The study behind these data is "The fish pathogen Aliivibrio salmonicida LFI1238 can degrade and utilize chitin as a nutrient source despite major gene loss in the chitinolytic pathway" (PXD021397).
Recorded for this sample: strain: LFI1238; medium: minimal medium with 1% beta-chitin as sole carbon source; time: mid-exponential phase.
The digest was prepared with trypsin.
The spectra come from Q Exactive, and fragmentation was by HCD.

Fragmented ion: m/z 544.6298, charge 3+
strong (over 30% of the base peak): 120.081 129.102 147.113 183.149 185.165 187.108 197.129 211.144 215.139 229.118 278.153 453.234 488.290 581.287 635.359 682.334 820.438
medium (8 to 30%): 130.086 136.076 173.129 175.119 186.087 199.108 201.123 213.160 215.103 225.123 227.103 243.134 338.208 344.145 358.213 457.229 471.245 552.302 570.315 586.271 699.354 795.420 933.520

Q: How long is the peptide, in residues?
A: Length: 14 residues.

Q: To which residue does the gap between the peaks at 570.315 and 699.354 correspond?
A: Peak-to-peak difference 129.039; matches glutamate (E), residue mass 129.043.

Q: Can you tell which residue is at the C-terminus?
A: Lysine, i.e. K.

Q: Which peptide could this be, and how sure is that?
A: ELLDVELGQFPIMK
Match confidence: 0.99

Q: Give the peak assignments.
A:
mz,ion
120.081,imm. F
129.102,y1-H2O
130.086,y1-NH3
147.113,y1
183.149,internal PI-CO
186.087,internal GQ
187.108,internal DV-CO
201.123,internal LD-CO
211.144,internal PI
215.103,internal DV
215.139,a2
225.123,b2-H2O
229.118,internal LD
243.134,b2
278.153,y2
338.208,b3-H2O
344.145,internal DVE
358.213,internal FPI
453.234,b4-H2O
457.229,internal LDVE
471.245,b4
488.290,y4
552.302,b5-H2O
570.315,b5
635.359,y5
699.354,b6
820.438,y7
933.520,y8